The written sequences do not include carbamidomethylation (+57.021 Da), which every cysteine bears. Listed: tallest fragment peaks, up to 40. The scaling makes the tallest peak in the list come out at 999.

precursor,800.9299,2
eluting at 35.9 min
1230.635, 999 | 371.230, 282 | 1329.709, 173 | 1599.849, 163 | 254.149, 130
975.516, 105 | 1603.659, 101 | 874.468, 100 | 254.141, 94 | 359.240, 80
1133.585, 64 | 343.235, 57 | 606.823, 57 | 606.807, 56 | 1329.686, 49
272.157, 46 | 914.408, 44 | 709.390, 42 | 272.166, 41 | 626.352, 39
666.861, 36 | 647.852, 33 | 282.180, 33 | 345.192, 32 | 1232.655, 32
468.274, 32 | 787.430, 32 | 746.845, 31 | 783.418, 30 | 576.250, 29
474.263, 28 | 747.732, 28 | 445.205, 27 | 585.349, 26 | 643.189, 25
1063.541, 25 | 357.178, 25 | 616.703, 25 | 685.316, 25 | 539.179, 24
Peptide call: ATVVPASTSAEDILAR (0.90)
Calculated monoisotopic mass: 1599.8468 Da | Matched intensity: 69% | Bond coverage: 7 of 15 | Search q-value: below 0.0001 | Organism: Caulobacter vibrioides | Precursor neutral mass: 1599.845 Da
Annotation:
1230.635, 999 (y12) | 371.230, 282 (b4) | 1329.709, 173 (y13) | 1599.849, 163 (?) | 254.149, 130 (b3-H2O)
975.516, 105 (y9) | 1603.659, 101 (?) | 874.468, 100 (y8) | 254.141, 94 (?) | 359.240, 80 (y3)
1133.585, 64 (y11) | 343.235, 57 (a4) | 606.823, 57 (?) | 606.807, 56 (y12-H2O++) | 1329.686, 49 (?)
272.157, 46 (b3) | 914.408, 44 (?) | 709.390, 42 (b8-H2O) | 272.166, 41 (?) | 626.352, 39 (b7)
666.861, 36 (?) | 647.852, 33 (?) | 282.180, 33 (?) | 345.192, 32 (?) | 1232.655, 32 (?)
468.274, 32 (b5) | 787.430, 32 (y7) | 746.845, 31 (?) | 783.418, 30 (?) | 576.250, 29 (?)
474.263, 28 (?) | 747.732, 28 (?) | 445.205, 27 (?) | 585.349, 26 (?) | 643.189, 25 (?)
1063.541, 25 (?) | 357.178, 25 (int PAST) | 616.703, 25 (?) | 685.316, 25 (?) | 539.179, 24 (?)

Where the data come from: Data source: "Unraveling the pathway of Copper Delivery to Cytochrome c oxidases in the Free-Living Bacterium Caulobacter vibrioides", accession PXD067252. The analysed material came from Caulobacter vibrioides NA1000. Experimental condition: strain: NA1000; material: whole cells. Peptides were generated by digestion with trypsin. Measured on timsTOF Pro.